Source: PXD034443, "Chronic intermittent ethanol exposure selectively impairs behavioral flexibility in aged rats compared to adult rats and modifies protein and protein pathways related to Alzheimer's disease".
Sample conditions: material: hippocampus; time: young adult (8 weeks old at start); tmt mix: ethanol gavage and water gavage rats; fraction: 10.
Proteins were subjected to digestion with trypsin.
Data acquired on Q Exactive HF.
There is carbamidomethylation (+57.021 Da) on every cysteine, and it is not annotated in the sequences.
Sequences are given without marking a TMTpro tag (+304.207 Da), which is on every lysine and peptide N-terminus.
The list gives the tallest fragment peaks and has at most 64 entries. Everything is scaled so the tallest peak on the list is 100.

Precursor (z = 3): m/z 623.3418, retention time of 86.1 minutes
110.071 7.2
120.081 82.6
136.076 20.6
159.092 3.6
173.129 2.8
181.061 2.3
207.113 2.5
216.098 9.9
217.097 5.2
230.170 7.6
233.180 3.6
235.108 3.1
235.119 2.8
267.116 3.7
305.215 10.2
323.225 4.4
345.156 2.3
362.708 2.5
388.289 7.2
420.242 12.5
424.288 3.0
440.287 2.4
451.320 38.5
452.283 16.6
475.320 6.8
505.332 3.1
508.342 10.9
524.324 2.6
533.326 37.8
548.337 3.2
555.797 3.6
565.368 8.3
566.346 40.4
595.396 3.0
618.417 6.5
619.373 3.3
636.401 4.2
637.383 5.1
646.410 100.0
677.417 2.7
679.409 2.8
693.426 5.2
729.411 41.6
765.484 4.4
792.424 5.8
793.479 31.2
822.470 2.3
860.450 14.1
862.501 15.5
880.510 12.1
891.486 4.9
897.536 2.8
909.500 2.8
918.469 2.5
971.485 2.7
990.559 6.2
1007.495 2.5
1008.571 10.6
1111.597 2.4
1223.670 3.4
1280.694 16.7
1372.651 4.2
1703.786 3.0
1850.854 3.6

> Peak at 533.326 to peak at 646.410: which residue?
The two peaks differ by 113.084; this matches leucine or isoleucine (L/I), residue mass 113.084.

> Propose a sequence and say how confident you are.
DLLFSQMYDK
Chance of being right: 99%

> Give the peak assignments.
120.081 is immonium F, 136.076 is immonium Y, 207.113 is int FS-CO, 216.098 is int SQ, 217.097 is int FS-H2O, 235.108 is int FS, 305.215 is cleaved tag, 420.242 is b1, 451.320 is y1, 505.332 is a2, 533.326 is b2, 548.337 is y2-H2O, 566.346 is y2, 618.417 is a3, 646.410 is b3, 729.411 is y3, 765.484 is a4, 793.479 is b4, 860.450 is y4, 862.501 is b5-H2O, 880.510 is b5, 971.485 is y5-NH3, 990.559 is b6-H2O, 1008.571 is b6

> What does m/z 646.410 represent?
mz=646.410; ion=b3; description=the first 3 residues (DLL), charge 1+

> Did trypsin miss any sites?
Zero missed sites.

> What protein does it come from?
VPS8 subunit of CORVET complex (Vps8, A0A8I5XWN5), residues 593 to 602 (other genes whose proteins hold it: 1).